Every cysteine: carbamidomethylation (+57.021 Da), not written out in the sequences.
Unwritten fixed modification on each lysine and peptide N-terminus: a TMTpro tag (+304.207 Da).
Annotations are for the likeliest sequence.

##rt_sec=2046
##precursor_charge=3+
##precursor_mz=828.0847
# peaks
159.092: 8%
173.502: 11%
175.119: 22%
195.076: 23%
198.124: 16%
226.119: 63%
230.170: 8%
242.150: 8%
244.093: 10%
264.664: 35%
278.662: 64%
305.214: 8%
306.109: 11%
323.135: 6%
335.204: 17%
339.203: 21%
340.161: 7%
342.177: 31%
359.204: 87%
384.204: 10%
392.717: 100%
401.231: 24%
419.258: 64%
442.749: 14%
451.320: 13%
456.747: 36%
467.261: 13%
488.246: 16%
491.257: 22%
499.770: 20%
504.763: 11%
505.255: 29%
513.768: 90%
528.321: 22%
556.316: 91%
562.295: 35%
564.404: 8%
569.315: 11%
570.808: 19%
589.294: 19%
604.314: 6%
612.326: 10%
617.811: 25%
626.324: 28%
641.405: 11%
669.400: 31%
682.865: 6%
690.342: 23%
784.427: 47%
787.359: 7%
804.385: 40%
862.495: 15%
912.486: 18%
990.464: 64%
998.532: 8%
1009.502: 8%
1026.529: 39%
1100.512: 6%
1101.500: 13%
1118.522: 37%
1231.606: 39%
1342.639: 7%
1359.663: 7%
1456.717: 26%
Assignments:
* 175.119 = y1
* 359.204 = y3
* 488.246 = y4
* 589.294 = y5
* 690.342 = y6
* 804.385 = y7
* 990.464 = y8
* 1118.522 = y9
* 1231.606 = y10
* 1359.663 = y11
* 1456.717 = y12
* 419.258 = b1
* 556.316 = b2
* 278.662 = b2++
* 669.400 = b3
* 335.204 = b3++
* 784.427 = b4
* 392.717 = b4++
* 912.486 = b5
* 456.747 = b5++
* 1026.529 = b6
* 513.768 = b6++
* 562.295 = b7++
* 626.324 = b8++
* 682.865 = b9++
* 342.177 = y3-NH3
* 787.359 = y7-NH3
* 1100.512 = y9-H2O
* 1101.500 = y9-NH3
* 1342.639 = y11-NH3
* 384.204 = b4-NH3++
* 1009.502 = b6-NH3
* 504.763 = b6-H2O++
* 505.255 = b6-NH3++
* 617.811 = b8-NH3++
* 528.321 = a2
* 641.405 = a3
* 998.532 = a6
* 198.124 = internal PQ-CO
* 226.119 = internal PQ
* 242.150 = internal QL
* 244.093 = internal DQ
* 339.203 = internal PQL
* 340.161 = internal QNP
* 467.261 = internal PQLQ
* 159.092 = immonium W
* 305.214 = tag ion
Interpretation: NHLDQNPQLQWNTTEPSR (prob. 0.99)
Chemical formula: C100[13C]7H165N31[15N]2O35
Error: +0.1 ppm
Explained intensity: 84%
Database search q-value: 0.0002

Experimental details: Derived from Rattus norvegicus. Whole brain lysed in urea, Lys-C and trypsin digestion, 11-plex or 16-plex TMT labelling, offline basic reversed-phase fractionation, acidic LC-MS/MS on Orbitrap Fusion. Conditions of this sample: material: whole brain. Digestion: trypsin. Instrument: Orbitrap Fusion; fragmentation: HCD.